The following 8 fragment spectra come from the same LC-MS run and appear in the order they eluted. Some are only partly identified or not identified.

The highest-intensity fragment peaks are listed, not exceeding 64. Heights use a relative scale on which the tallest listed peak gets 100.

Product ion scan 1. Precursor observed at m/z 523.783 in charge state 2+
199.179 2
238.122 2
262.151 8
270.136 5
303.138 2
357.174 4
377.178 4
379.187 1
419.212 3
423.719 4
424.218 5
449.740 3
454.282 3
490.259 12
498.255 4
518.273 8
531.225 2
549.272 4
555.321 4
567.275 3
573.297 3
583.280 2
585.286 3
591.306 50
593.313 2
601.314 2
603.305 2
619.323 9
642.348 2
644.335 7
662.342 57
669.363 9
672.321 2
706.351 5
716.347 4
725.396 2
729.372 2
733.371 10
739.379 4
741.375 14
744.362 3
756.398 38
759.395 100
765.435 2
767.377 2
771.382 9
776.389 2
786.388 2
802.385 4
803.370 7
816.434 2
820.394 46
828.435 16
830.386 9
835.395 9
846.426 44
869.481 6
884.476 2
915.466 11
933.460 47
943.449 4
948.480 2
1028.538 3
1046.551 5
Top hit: LLSNTVM[+15.9949]PR
Reliability: 0.75
Ions assigned:
| m/z | ion |
|---|---|
| 820.394 | y_7 |
| 756.398 | y_7-CH4SO |
| 915.466 | y_8-H2O |
| 733.371 | y_6 |
| 619.323 | y_5 |
| 669.363 | y_6-CH4SO |
| 518.273 | y_4 |
| 803.370 | y_7-NH3 |
| 869.481 | y_8-CH4SO |
| 716.347 | y_6-NH3 |
| 802.385 | y_7-H2O |
| 555.321 | y_5-CH4SO |
| 419.212 | y_3 |
| 601.314 | y_5-H2O |
| 199.179 | a_2 |

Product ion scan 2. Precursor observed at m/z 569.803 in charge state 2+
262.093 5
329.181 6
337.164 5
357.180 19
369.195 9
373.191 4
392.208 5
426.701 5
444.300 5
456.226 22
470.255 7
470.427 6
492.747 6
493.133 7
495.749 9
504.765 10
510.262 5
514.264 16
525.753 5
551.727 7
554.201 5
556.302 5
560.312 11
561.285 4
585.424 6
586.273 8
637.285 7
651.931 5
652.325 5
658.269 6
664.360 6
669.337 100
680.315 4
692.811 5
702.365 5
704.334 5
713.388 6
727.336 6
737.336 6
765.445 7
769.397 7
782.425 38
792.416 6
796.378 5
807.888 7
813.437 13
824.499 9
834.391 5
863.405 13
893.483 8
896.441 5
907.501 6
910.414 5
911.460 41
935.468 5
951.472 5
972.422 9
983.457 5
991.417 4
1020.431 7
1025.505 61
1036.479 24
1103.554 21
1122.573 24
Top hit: LNELVNSHGR
Reliability: 0.99
Ions assigned:
| m/z | ion |
|---|---|
| 669.337 | y_6 |
| 1025.505 | y_9 |
| 911.460 | y_8 |
| 782.425 | y_7 |
| 456.226 | y_4 |
| 369.195 | y_3 |
| 470.255 | b_4 |
| 329.181 | a_3 |
| 561.285 | precursor-NH3++ |

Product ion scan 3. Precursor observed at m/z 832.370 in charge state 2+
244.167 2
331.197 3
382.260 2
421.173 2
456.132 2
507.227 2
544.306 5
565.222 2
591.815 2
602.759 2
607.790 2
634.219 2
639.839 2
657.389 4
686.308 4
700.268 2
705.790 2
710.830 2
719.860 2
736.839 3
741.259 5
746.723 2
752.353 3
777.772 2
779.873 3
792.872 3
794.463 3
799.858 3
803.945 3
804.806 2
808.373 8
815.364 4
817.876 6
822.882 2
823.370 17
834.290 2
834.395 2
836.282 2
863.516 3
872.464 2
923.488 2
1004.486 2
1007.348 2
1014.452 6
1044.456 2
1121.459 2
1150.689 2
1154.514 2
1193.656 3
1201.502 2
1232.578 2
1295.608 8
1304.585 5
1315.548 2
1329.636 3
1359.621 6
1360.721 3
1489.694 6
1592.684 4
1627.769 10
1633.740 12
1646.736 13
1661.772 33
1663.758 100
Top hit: SSEQGLDEHINVSPK plus an aluminium ion in place of three protons (+23.958 Da), site not determined
Reliability: 0.75
Ions assigned:
| m/z | ion |
|---|---|
| 823.370 | precursor-H2O++ |
| 1489.694 | y_13 |
| 741.259 | b_7 |
| 544.306 | y_5 |
| 657.389 | y_6 |
| 779.873 | y_14-H2O++ |
| 794.463 | y_7 |
| 331.197 | y_3 |
| 736.839 | y_13-NH3++ |
| 1315.548 | b_12-H2O |
| 1007.348 | b_9 |
| 244.167 | y_2 |
| 456.132 | b_4 |
| 923.488 | y_8 |

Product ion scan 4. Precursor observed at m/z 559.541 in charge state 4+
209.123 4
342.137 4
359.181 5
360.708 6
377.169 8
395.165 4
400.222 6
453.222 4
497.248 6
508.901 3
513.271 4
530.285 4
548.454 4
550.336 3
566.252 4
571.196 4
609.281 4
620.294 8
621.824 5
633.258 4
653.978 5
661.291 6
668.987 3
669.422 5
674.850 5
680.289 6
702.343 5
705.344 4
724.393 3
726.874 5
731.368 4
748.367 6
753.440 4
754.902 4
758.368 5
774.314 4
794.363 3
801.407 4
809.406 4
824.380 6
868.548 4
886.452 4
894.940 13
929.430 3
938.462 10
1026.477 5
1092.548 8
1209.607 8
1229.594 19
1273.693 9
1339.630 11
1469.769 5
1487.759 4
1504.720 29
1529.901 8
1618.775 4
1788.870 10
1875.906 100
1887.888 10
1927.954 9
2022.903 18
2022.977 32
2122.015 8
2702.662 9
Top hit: IVFSGNLFQHQEDSKKW[+15.9949]R
Reliability: 0.70
Ions assigned:
| m/z | ion |
|---|---|
| 1875.906 | y_15 |
| 2022.977 | y_16 |
| 1504.720 | y_11 |
| 1229.594 | y_9 |
| 894.940 | y_14++ |
| 1339.630 | y_10-H2O |
| 1788.870 | y_14 |
| 938.462 | y_15++ |
| 1092.548 | y_8 |
| 2122.015 | y_17 |
| 360.708 | y_5++ |
| 359.181 | y_2-H2O |
| 758.368 | b_13++ |
| 453.222 | y_10+++ |
| 395.165 | int. HQE |
| 809.406 | y_12++ |

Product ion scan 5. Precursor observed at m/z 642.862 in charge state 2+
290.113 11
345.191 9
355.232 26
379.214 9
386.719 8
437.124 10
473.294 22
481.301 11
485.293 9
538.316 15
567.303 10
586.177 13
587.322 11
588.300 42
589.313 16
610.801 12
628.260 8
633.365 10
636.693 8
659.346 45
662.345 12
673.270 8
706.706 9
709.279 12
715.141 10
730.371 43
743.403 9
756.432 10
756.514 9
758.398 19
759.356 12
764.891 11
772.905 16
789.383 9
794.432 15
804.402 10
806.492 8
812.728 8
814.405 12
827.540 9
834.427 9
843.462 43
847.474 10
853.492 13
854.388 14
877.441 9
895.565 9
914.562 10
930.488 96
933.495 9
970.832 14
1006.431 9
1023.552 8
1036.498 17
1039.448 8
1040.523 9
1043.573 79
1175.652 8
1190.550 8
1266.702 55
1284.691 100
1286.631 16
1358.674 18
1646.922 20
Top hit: QLLSLAAN[+0.9840]GIQR
Reliability: 0.85
Next best: QLLSLAANGIQ[+0.9840]R, 0.15
Ions assigned (best match):
| m/z | ion |
|---|---|
| 930.488 | y_9 |
| 1043.573 | y_10 |
| 659.346 | y_6 |
| 843.462 | y_8 |
| 730.371 | y_7 |
| 588.300 | y_5 |
| 355.232 | b_3 |
| 538.316 | b_5-NH3 |
| 794.432 | b_8-H2O |

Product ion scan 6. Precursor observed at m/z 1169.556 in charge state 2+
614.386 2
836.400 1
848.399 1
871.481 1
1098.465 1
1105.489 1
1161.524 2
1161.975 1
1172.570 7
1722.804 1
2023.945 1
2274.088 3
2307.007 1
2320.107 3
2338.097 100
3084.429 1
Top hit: PFAATSSM[+15.9949]GLETEEQEPSIIGK
Reliability: 0.55
Ions assigned:
| m/z | ion |
|---|---|
| 2338.097 | precursor |
| 614.386 | y_6 |
| 871.481 | y_8 |

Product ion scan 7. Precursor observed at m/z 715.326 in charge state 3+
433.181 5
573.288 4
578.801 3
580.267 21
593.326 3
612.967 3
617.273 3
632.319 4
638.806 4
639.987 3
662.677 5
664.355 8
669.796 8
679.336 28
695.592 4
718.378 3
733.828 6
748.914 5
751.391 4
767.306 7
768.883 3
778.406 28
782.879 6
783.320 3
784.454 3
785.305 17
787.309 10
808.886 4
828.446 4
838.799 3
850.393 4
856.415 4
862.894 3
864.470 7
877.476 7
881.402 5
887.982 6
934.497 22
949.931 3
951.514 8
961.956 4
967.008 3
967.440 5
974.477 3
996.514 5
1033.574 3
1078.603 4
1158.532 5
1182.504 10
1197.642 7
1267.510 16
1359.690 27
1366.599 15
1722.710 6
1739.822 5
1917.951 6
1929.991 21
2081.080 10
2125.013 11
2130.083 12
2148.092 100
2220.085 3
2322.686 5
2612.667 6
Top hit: GM[+15.9949]SLNLEPDNVGVVVFGNDK and an aluminium ion in place of three protons (+23.958 Da), position not fixed by the fragments
Reliability: 0.40
Ions assigned:
| m/z | ion |
|---|---|
| 679.336 | y_6 |
| 778.406 | y_7 |
| 1359.690 | y_13 |
| 934.497 | y_9 |
| 580.267 | y_5 |
| 785.305 | b_7 |
| 1267.510 | b_12 |
| 1366.599 | b_13 |
| 767.306 | b_7-H2O |
| 877.476 | y_8 |
| 1739.822 | y_16 |
| 961.956 | y_18-NH3++ |
| 632.319 | b_6 |
| 1033.574 | y_10 |

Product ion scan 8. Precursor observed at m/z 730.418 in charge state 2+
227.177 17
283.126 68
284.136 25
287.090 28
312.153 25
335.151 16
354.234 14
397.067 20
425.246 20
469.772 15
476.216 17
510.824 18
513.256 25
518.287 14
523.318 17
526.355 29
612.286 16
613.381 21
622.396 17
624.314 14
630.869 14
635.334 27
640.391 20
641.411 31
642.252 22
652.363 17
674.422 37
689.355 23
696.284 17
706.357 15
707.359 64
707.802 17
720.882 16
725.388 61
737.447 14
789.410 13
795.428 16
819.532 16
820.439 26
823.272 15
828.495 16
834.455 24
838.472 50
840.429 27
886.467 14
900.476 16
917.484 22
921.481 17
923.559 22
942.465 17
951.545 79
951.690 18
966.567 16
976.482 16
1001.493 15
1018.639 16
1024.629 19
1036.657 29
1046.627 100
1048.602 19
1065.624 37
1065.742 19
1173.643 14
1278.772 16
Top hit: LLIVSNPVDILTY
Reliability: 0.95
Ions assigned:
| m/z | ion |
|---|---|
| 1046.627 | b_10-H2O |
| 951.545 | b_9 |
| 283.126 | y_2 |
| 526.355 | b_5 |
| 820.439 | y_7 |
| 312.153 | int. PVD |
| 640.391 | b_6 |
| 227.177 | b_2 |
| 622.396 | b_6-H2O |
| 1278.772 | b_12 |
| 624.314 | y_5 |
| 737.447 | b_7 |

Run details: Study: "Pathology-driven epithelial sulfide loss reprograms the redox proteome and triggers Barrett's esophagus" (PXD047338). The sample under study is from Homo sapiens. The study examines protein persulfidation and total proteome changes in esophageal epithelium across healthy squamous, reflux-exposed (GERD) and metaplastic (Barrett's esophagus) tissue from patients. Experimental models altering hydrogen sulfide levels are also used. Sample conditions: material: esophageal biopsy. Digestion protease: trypsin. What were the spectra measured on? timsTOF Pro 2.